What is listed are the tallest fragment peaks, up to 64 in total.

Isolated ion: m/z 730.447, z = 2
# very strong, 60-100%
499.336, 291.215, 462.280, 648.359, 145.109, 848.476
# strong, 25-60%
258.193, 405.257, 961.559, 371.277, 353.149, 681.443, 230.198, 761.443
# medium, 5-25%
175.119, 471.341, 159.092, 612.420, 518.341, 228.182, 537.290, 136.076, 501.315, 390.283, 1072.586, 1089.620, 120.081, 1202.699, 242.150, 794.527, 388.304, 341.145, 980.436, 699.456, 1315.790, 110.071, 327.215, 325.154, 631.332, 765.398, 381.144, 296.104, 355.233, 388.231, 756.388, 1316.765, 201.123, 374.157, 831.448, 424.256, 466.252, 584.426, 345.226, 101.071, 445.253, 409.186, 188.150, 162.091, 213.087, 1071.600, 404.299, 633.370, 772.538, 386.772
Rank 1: (itraq4)-LLQISLWGNK(itraq4)
Match confidence: confident
Also possible: n/a
Explained intensity: 71%
Backbone bonds with an ion: 9 of 9
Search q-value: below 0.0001
Protein: Damage-control phosphatase ARMT1 (Armt1, A6H630)
Protein positions: 183-192
Species: Mus musculus
Observed mass: 1458.879 Da
Stretches of unproven order: none
Peak assignments: y1 (291.215), y2 (405.257), y3 (462.280), y4 (648.359), y5 (761.443), y6 (848.476), y7 (961.559), y8 (1089.620), y9 (1202.699), b1 (258.193), b2 (371.277), b3 (499.336), b4 (612.420), b5 (699.456), y2-NH3 (388.231), y3-NH3 (445.253), y4-NH3 (631.332), y6-NH3 (831.448), y8-H2O (1071.600), y8-NH3 (1072.586), b5-H2O (681.443), b6-H2O (794.527), a1 (230.198), a3 (471.341), a4 (584.426), IS internal (201.123), LQ internal (242.150), LQI internal (355.233), imm Q (101.071), imm W (159.092), intact tag (145.109)

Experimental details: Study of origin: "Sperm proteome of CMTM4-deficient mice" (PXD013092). The biological source of the sample is Mus musculus. Experimental condition: material: sperm; itraq mix: Cmtm4 knockout and wild type. Cleavage enzyme: trypsin. The data come from Q Exactive.